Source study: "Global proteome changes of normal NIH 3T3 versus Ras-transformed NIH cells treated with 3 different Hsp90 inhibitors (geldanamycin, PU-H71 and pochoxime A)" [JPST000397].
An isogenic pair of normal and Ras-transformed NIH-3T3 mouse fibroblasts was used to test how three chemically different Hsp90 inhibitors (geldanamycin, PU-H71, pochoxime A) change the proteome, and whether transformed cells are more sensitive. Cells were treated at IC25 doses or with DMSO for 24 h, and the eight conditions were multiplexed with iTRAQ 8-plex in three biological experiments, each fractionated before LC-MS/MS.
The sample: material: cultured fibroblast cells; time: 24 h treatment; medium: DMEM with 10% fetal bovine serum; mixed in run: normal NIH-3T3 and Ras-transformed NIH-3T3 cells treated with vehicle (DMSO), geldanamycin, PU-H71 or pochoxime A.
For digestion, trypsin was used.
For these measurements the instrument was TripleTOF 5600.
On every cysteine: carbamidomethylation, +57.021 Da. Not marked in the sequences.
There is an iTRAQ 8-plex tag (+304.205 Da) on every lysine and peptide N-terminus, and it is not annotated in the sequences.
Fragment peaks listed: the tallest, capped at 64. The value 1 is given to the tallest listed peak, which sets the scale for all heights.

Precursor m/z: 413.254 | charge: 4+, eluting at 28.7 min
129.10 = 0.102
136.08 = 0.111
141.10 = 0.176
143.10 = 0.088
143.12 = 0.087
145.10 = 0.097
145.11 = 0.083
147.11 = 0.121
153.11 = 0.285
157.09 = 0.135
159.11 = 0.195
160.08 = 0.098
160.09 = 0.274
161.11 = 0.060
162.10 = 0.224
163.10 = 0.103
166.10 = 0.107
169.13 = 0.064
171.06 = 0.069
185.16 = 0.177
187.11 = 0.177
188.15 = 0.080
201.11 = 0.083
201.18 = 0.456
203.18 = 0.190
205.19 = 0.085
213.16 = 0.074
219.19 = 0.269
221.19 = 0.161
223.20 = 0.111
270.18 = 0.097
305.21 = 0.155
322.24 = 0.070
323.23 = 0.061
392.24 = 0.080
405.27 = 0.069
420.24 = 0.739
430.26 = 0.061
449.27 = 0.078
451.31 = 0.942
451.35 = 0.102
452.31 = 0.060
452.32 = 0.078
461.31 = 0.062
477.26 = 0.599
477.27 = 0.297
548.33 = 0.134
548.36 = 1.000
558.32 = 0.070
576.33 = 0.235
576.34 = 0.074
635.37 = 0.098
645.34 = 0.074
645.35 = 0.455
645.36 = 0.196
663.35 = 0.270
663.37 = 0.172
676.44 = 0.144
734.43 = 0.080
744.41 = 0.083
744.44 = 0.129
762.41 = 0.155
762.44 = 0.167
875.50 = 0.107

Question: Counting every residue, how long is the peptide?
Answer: Residue count: 11.

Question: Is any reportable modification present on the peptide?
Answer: No modifications to list.

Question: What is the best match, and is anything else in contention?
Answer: DGVSVLVGAPK [0.99]

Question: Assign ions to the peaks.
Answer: 129.10 int GV-CO; 157.09 int GV; 185.16 int VL-CO; 213.16 int VL; 305.21 whole tag; 392.24 a1; 420.24 b1; 449.27 a2; 451.31 y1; 477.26 b2; 548.33 a3; 548.36 y2; 558.32 b3-H2O; 576.33 b3; 635.37 a4; 645.35 b4-H2O; 663.35 b4; 676.44 y4; 734.43 a5; 744.41 b5-H2O; 762.44 b5; 875.50 b6

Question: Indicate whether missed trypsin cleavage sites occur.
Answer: No site was missed.

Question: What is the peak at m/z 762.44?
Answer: m/z 762.44 is identified as b5, representing the first 5 residues (DGVSV), charge 1+.

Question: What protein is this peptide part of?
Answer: Integrin alpha-5 (Itga5, P11688), residues 75 to 85.